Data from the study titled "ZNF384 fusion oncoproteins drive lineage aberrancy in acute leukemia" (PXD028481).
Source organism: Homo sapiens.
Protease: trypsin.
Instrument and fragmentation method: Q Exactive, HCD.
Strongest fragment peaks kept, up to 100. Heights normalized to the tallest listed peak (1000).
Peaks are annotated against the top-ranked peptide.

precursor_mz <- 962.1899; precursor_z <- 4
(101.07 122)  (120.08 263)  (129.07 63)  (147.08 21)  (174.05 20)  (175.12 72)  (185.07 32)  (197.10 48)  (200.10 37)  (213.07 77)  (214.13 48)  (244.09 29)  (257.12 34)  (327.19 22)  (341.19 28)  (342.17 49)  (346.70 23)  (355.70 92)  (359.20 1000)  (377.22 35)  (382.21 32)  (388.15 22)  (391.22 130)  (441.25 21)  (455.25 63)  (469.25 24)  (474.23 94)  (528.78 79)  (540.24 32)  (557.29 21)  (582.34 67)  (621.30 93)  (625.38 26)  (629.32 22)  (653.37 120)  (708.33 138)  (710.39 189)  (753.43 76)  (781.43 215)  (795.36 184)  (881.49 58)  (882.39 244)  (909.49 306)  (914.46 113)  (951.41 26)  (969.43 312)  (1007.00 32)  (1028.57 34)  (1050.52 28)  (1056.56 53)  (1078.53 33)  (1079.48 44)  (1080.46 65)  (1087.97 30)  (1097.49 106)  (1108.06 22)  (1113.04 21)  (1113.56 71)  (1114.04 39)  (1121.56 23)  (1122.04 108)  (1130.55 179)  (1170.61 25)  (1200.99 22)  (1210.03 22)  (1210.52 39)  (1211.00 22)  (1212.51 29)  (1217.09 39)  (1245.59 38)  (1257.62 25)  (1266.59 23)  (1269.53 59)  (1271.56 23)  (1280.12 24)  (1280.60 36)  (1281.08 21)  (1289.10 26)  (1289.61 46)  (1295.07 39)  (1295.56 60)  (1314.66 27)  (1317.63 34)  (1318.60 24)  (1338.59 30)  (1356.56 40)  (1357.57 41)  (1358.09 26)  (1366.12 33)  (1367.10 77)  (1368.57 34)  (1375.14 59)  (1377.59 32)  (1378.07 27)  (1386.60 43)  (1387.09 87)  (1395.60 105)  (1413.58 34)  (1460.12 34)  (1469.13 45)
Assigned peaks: 101.07 is imm. Q, 120.08 is imm. F, 129.07 is int AG, 175.12 is y1+, 197.10 is b2-NH3+, 200.10 is int AQ, 214.13 is b2+, 244.09 is int DQ, 257.12 is int GAQ, 327.19 is b7++, 341.19 is y3-H2O+, 342.17 is y3-NH3+, 346.70 is b8-H2O++, 355.70 is b8++, 359.20 is y3+, 388.15 is int SGDQ, 391.22 is b9++, 455.25 is b10++, 469.25 is b5+, 474.23 is y4+, 528.78 is b11++, 540.24 is y10-H2O++, 557.29 is b12++, 582.34 is b6+, 621.30 is y5+, 625.38 is a7+, 629.32 is b14++, 653.37 is b7+, 708.33 is y6+, 710.39 is b8+, 753.43 is a9+, 781.43 is b9+, 795.36 is y7+, 881.49 is a10+, 882.39 is y8+, 909.49 is b10+, 914.46 is b19++, 951.41 is y9-H2O+, 969.43 is y9+, 1028.57 is a11+, 1056.56 is b11+, 1078.53 is b23++, 1079.48 is y10-H2O+, 1080.46 is y10-NH3+, 1087.97 is y21++, 1097.49 is y10+, 1113.04 is b24-H2O++, 1122.04 is b24++, 1170.61 is b13+, 1200.99 is y23-H2O++, 1212.51 is y11+, 1217.09 is b25++, 1245.59 is b26++, 1257.62 is b14+, 1269.53 is y12+, 1280.60 is b27-NH3++, 1289.10 is b27++, 1289.61 is b27++ iso1, 1314.66 is b15+, 1317.63 is b28++, 1338.59 is y26++, 1356.56 is y13+, 1357.57 is y13+ iso1, 1366.12 is b29-H2O++, 1375.14 is b29++, 1386.60 is y28-H2O++, 1387.09 is y28-NH3++, 1395.60 is y28++, 1413.58 is y14+, 1460.12 is y29-H2O++, 1469.13 is y29++
Peptide call: GRPASLAGAQFGGSGLEDRPSSGSW(+3.99)GSGDQSSSSFDPSR, probability 90%
Elemental formula: C158H241N51O62
Monoisotopic mass: 3844.7273 Da
Error: +0.8 ppm
Explained intensity: 84%
Bonds covered: 29 of 38
From protein: Transcription factor E2-alpha (TCF3, P15923)
Organism: Homo sapiens
Precursor neutral mass: 3844.730 Da
Residues whose order the peaks leave open: G1-R2, P3-S5, L16-D18, P20-G23, P37-S38